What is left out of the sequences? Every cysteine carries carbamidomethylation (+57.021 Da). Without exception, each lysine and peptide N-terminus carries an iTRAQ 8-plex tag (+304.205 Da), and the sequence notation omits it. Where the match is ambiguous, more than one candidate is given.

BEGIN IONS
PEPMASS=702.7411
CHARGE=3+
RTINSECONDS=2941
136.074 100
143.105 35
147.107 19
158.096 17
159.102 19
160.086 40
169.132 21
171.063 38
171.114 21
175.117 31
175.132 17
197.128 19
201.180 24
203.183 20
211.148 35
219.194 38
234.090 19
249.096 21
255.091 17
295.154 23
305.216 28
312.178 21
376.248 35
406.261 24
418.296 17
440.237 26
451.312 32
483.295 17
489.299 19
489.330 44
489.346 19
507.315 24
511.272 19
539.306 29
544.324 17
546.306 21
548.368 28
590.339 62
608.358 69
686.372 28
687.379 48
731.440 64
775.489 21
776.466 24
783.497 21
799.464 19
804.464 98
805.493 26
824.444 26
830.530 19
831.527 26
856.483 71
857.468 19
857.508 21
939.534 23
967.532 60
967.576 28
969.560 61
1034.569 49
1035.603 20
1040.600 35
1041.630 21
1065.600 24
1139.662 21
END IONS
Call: TTTPVYVALGIFVQHR (0.90)
PTMs: only the fixed ones | Elemental formula: C91[13C]7H156N25[15N]O25 | Calculated monoisotopic mass: 2105.1940 Da | Mass error: +3.5 ppm | Backbone bonds with an ion: 14 of 15 | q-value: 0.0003 | Source protein: 5'-AMP-activated protein kinase subunit gamma-1 (Prkag1, O54950) | Residues: 208-223 | Protein's organism: Mus musculus | Precursor neutral mass: 2105.201 Da | Residues whose order the peaks leave open: P4-V5
Labelled peaks: 136.07 [immonium Y] | 169.13 [internal PV-CO] | 171.11 [internal VA] | 175.12 [y1] | 197.13 [internal PV] | 295.15 [y2-NH3] | 312.18 [y2] | 406.26 [b1] | 440.24 [y3] | 489.30 [b2-H2O] | 507.32 [b2] | 539.31 [y4] | 590.34 [b3-H2O] | 608.36 [b3] | 686.37 [y5] | 799.46 [y6] | 804.46 [b5] | 856.48 [y7] | 967.53 [b6] | 969.56 [y8] | 1040.60 [y9] | 1139.66 [y10]

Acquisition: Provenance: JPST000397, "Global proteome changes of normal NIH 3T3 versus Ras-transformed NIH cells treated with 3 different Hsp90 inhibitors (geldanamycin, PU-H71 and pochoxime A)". Sample source (organism): Mus musculus. The sample: material: cultured fibroblast cells; time: 24 h treatment; medium: DMEM with 10% fetal bovine serum; mixed in run: normal NIH-3T3 and Ras-transformed NIH-3T3 cells treated with vehicle (DMSO), geldanamycin, PU-H71 or pochoxime A. The proteins were cleaved with trypsin. Instrument of acquisition: TripleTOF 5600.